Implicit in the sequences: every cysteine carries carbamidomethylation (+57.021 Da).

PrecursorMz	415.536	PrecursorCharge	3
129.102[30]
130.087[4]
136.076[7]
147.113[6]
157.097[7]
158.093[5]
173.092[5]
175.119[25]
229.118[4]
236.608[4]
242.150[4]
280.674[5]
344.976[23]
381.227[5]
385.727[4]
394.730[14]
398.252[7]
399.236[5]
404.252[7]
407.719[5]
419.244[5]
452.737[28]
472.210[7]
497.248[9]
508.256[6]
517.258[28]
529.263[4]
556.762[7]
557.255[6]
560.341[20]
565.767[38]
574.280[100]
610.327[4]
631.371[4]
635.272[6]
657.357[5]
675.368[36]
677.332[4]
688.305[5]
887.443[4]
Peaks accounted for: 136.076 -> imm Y, 158.093 -> y1-NH3, 175.119 -> y1, 236.608 -> y3^2, 472.210 -> y3, 497.248 -> b4, 610.327 -> b5, 635.272 -> y4
Assignment: (+43.01)-RPAEIYHCR
Assignment confidence: 25%
Measured neutral mass: 1243.586 Da

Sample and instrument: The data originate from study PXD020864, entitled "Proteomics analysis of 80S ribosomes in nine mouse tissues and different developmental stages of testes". Species of origin: Mus musculus. Sample conditions: material: kidney; time: adult; extract: 80S ribosome (monosome) proteins. Proteins were proteolysed with trypsin. Acquisition details: instrument Orbitrap Fusion Lumos, fragmentation HCD.